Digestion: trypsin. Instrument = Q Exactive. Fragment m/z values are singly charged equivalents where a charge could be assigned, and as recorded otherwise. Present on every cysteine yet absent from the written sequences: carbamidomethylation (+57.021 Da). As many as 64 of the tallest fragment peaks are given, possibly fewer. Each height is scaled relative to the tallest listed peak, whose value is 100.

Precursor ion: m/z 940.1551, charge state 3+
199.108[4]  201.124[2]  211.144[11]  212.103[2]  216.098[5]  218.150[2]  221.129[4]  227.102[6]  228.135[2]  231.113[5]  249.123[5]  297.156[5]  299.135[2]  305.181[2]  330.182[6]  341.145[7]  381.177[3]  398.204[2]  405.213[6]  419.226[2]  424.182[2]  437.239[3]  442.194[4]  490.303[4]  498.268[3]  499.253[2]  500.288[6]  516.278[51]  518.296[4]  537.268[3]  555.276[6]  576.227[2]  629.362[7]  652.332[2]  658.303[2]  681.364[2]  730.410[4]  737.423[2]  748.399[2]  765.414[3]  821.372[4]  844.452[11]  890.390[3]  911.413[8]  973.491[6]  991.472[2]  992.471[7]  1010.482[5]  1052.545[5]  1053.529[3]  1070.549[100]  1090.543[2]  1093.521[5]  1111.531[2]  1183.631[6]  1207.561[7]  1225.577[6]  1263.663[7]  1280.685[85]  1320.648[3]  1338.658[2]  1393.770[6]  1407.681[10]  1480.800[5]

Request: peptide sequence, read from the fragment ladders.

At charge 3+, a precursor m/z of 940.1551 gives a neutral mass of 2817.443 Da.

y ladder (C-terminus first), start = water + proton (19.018):
y2 218.150: +199.132 = a gap, perhaps A + K
y3 305.181: +87.031 = S
y4 419.226: +114.045 = N
y5 516.278: +97.052 = P
y6 629.362: +113.084 = L/I
y7 730.410: +101.048 = T
y8 844.452: +114.042 = N
y9 973.491: +129.039 = E
y10 1070.549: +97.058 = P
y11 1183.631: +113.082 = L/I
y12 1280.685: +97.054 = P
y13 1393.770: +113.085 = L/I
y14 1480.800: +87.030 = S
From the last y ion to the intact peptide (MH+): 1337.65 = an unassigned stretch

Take a proton (1.007) as the start and read the b series from the N-terminus:
b2 249.123: +248.116 = a gap, perhaps F + T
b? 405.213: +156.090 = a gap, perhaps R, or G + V
b? 518.296: +113.083 = L/I
b? 681.364: +163.068 = Y
b? 911.413: +230.049 = maybe D + D
b? 1010.482: +99.069 = V
b? 1111.531: +101.049 = T
b? 1225.577: +114.046 = N
b? 1338.658: +113.081 = L/I

What the steps support is [gap 248.116][gap 156.090]LY[gap 230.049]VTNLSLPLPENTLPNS[gap 199.132]; they leave the rest open. Leu and Ile weigh the same, so both are written L.

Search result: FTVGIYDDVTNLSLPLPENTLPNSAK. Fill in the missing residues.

FT weighs 248.116, for the gap of 248.116.
VG weighs 156.090, for the gap of 156.090.
DD weighs 230.054, for the gap of 230.049.
AK weighs 199.132, for the gap of 199.132.
Peptide mass: 2817.444 Da (calculated).

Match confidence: confident, 99%
Explained peaks: 199.108: PE-CO internal; 201.124: y_2-NH3; 211.144: LP internal; 212.103: PN internal; 216.098: TN internal; 218.150: y_2; 221.129: a_2; 227.102: PE internal; 228.135: NL internal; 231.113: b_2-H2O; 249.123: b_2; 299.135: PNS internal; 305.181: y_3; 330.182: b_3-H2O; 341.145: PEN internal; 405.213: b_4; 419.226: y_4; 437.239: PLPE internal; 442.194: PENT internal; 490.303: a_5; 498.268: y_5-H2O; 499.253: y_5-NH3; 500.288: b_5-H2O; 516.278: y_5; 518.296: b_5; 555.276: PENTL internal; 629.362: y_6; 652.332: PLPENT internal; 681.364: b_6; 730.410: y_7; 844.452: y_8; 911.413: b_8; 973.491: y_9; 992.471: b_9-H2O; 1010.482: b_9; 1052.545: y_10-H2O; 1053.529: y_10-NH3; 1070.549: y_10; 1093.521: b_10-H2O; 1111.531: b_10; 1183.631: y_11; 1207.561: b_11-H2O; 1225.577: b_11; 1263.663: y_12-NH3; 1280.685: y_12; 1320.648: b_12-H2O; 1338.658: b_12; 1393.770: y_13; 1407.681: b_13-H2O; 1480.800: y_14